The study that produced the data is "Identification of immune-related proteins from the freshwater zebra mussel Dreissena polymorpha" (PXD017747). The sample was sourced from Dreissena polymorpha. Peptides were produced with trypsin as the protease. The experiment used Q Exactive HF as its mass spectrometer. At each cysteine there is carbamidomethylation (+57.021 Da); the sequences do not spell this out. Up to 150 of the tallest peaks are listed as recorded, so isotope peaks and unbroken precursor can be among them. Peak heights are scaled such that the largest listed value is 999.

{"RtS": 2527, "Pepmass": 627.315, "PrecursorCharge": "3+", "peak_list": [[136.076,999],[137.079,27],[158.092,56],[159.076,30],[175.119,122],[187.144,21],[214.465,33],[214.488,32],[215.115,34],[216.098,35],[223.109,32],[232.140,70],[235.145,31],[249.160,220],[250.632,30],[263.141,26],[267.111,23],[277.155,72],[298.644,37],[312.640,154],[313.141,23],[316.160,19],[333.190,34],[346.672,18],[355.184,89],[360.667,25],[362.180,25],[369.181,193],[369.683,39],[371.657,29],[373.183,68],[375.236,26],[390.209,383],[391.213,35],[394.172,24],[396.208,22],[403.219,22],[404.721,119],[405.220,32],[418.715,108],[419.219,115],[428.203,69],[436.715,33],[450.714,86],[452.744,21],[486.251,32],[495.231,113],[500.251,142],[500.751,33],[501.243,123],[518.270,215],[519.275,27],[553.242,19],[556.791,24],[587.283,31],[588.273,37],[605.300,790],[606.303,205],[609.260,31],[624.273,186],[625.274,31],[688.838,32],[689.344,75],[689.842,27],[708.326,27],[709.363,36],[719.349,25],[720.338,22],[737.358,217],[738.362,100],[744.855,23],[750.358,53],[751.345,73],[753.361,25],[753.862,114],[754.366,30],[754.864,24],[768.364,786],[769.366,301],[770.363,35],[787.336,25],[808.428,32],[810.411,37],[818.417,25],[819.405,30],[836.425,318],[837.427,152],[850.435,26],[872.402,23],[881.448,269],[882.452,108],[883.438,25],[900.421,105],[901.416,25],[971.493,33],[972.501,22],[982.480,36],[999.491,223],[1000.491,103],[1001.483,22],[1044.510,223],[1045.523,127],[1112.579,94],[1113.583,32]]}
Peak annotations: 136.08 is Y immonium, 605.30 is y6, 768.36 is y7, 390.21 is y4, 836.43 is b7, 769.37 is y7+i, 881.45 is y8, 999.49 is b8, 1044.51 is y9, 249.16 is internal YL-28, 737.36 is b6, 518.27 is y5, 606.30 is y6+i, 369.18 is b6(2+), 624.27 is b5, 312.64 is b5(2+), 837.43 is b7+i, 500.25 is b8(2+), 1045.52 is y9+i, 501.24 is y5-17, 175.12 is y1, 419.22 is b7(2+)+i, 495.23 is b4, 882.45 is y8+i, 418.72 is b7(2+), 1000.49 is b8+i, 738.36 is b6+i, 1112.58 is b9, 751.35 is y7-17, 277.16 is internal YL, 232.14 is y2, 373.18 is y4-17, 158.09 is y1-17, 750.36 is y7-18, 369.68 is b6(2+)+i, 588.27 is y6-17, 709.36 is a6, 391.21 is y4+i, 216.10 is internal SQ, 770.36 is y7+2i, 215.12 is y2-17, 333.19 is y3, 500.75 is b8(2+)+i, 971.49 is a8, 808.43 is a7, 1113.58 is b9+i, 587.28 is y6-18, 235.15 is internal VY-28, 625.27 is b5+i, 159.08 is internal GT, 819.41 is y14(2+), 250.63 is y5-18(2+), 137.08 is Y immonium+i, 519.28 is y5+i, 263.14 is internal VY, 360.67 is b6-17(2+), 719.35 is b6-18, 818.42 is b7-18, 556.79 is b9(2+), 267.11 is internal HE, 313.14 is b5(2+)+i, 720.34 is b6-17, 972.50 is a8+i, 316.16 is y3-17
Proposed peptide: KNDHELVYLYSQGTGR (almost certain, 99%)
Monoisotopic mass: 1878.9224 Da
Share of listed intensity explained: 84%
Bond coverage: 13 of 15
Protein's organism: Dreissena polymorpha